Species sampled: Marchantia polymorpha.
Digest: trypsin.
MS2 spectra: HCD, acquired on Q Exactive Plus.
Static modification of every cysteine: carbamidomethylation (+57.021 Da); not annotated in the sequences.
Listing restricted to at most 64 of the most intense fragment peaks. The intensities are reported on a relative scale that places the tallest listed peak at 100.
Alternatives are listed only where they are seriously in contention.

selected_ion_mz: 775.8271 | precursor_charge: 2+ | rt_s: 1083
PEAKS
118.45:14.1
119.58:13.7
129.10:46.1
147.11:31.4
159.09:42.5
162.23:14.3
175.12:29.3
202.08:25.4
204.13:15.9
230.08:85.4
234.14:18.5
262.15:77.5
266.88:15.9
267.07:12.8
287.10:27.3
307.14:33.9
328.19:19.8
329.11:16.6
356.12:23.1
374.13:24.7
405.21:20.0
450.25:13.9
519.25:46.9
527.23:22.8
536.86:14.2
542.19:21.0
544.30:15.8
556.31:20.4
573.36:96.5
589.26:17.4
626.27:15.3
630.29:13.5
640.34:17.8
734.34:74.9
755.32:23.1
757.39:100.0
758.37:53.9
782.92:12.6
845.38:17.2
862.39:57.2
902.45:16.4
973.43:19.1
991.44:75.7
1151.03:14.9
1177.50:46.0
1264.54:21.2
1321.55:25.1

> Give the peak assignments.
| m/z | ion |
|---|---|
| 230.08 | b2 |
| 991.44 | y9 |
| 734.34 | y7 |
| 862.39 | y8 |
| 519.25 | y5 |
| 129.10 | y1-H2O |
| 159.09 | Imm-W |
| 147.11 | y1 |
| 287.10 | b3 |
| 202.08 | a2 |
| 374.13 | b4 |
| 356.12 | b4-H2O |
| 542.19 | b5-H2O |
| 405.21 | y4 |
| 973.43 | y9-H2O |
| 234.14 | y2 |
| 589.26 | y10++ |
| 845.38 | y8-NH3 |
| 630.29 | y6-NH3 |

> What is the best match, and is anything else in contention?
- NDGSWEQSQNGNSK (99%)

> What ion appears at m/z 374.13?
m/z 374.13, ion b4, the first 4 residues (NDGS), charge 1+.

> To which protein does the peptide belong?
Sigma 54 modulation/S30EA ribosomal protein C-terminal domain-containing protein (AXG93_1513s1140, A0A176W9G9), residues 296 to 309.

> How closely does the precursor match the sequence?
Theoretical m/z = 775.8269, thus error = +0.2 ppm.